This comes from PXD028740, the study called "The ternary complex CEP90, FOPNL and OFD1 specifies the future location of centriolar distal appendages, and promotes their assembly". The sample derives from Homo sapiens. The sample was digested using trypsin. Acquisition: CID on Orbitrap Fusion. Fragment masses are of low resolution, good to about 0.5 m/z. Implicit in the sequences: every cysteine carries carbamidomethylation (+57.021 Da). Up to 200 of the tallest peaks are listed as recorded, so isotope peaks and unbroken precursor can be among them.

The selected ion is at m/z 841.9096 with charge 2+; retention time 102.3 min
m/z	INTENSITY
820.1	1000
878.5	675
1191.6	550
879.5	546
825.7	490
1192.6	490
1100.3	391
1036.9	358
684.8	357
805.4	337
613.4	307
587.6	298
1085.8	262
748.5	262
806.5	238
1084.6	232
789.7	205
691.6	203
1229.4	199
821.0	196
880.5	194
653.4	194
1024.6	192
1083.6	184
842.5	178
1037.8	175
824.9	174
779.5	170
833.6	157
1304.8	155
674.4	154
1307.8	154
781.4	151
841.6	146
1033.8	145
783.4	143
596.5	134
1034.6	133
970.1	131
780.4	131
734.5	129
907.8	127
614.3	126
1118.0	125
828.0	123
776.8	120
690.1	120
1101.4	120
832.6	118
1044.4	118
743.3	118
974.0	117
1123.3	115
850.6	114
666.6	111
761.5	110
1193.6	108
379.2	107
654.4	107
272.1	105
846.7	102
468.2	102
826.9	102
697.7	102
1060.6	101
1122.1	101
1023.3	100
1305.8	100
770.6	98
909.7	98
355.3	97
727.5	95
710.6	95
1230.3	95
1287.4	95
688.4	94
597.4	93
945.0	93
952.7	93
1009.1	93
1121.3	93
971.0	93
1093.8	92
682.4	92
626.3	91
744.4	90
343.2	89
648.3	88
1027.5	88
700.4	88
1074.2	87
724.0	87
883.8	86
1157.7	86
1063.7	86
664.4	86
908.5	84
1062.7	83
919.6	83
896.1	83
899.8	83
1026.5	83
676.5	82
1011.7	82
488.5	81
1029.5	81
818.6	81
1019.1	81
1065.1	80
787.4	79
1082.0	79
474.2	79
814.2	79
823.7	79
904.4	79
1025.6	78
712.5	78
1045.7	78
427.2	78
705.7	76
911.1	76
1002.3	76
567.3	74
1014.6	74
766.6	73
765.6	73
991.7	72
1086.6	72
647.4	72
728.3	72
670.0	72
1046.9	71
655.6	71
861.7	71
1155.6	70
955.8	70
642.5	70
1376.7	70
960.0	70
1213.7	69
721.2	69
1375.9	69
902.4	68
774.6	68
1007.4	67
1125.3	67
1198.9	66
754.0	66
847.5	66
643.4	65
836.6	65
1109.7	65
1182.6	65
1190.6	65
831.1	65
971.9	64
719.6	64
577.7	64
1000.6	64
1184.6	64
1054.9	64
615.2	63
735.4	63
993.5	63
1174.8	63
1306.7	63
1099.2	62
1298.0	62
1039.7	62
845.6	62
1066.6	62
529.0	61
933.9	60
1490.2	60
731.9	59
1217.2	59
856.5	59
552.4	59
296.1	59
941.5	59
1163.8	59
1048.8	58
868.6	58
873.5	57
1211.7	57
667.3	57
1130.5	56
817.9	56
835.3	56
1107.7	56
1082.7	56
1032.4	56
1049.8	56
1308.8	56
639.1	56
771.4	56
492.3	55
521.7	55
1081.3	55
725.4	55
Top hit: LPEQPVDVPSEIADSS - confident, 99%
Monoisotopic mass: 1681.8047 Da
Bond coverage: 7 of 15
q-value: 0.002
Organism: Homo sapiens
Neutral mass: 1681.805 Da
Peptide ends: one end was not made by the enzyme
What each peak is:
| m/z | ion |
|---|---|
| 379.2 | y4 |
| 468.2 | b4 |
| 492.3 | y5 |
| 647.4 | b6-NH3 |
| 664.4 | b6 |
| 761.5 | b7-H2O |
| 779.5 | b7 |
| 787.4 | y8-H2O |
| 805.4 | y8 |
| 878.5 | b8 |
| 904.4 | y9 |
| 1062.7 | b10 |
| 1191.6 | b11 |
| 1192.6 | b11 isotope |
| 1304.8 | b12 |
| 1305.8 | b12 isotope |